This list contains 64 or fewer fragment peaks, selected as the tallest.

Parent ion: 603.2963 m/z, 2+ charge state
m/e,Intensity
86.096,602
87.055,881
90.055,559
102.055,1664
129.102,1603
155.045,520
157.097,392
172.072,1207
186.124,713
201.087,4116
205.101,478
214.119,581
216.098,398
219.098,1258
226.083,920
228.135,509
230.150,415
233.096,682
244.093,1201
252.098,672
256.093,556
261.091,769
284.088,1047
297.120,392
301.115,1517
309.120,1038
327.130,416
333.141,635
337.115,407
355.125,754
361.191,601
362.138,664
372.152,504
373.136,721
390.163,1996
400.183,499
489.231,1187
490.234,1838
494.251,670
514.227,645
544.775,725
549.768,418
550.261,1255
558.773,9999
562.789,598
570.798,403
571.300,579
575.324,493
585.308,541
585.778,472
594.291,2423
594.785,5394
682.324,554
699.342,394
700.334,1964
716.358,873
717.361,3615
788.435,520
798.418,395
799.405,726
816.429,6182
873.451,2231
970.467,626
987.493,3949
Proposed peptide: KTMELNVGNEA, 99%
Mods: none; Formula: C49H84N14O19S; Matched intensity: 87%; Backbone bonds with an ion: 8 of 10; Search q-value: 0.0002; From protein: Telomere-associated protein RIF1 (RIF1, Q5UIP0); Species: Homo sapiens; Measured neutral mass: 1204.578 Da; Residues the ladder does not order: K1-T2, L5-N6
Ion assignments: 558.773 b10^2, 816.429 b7, 594.785 prec-NH3^2, 201.087 y2-H2O, 987.493 b9, 717.361 b6, 594.291 prec-H2O^2, 873.451 b8, 390.163 y4, 700.334 b6-NH3, 490.234 b4, 102.055 imm E, 129.102 VG-CO internal, 301.115 GNE internal, 219.098 y2, 550.261 b10-NH3^2, 172.072 GN internal, 244.093 NE internal, 489.231 y5, 226.083 NE-H2O internal, 87.055 imm N, 716.358 y7, 261.091 ME internal, 799.405 b7-NH3, 373.136 y4-NH3, 186.124 NV-CO internal, 233.096 TM internal, 494.251 b9^2, 362.138 TME internal, 333.141 y3, 970.467 b9-NH3, 86.096 imm L/I, 361.191 b3, 214.119 NV internal, 90.055 y1, 585.308 b5-H2O, 788.435 a7, 228.135 LN internal, 372.152 y4-H2O, 400.183 VGNE internal, 205.101 TM-CO internal, 549.768 b10-H2O^2, 230.150 b2, 216.098 NE-CO internal, 798.418 b7-H2O, 157.097 VG internal

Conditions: organism=Homo sapiens. Protease treatment was omitted before the peptides were measured. The fragmentation method was HCD, and the measurements were made on Orbitrap Fusion.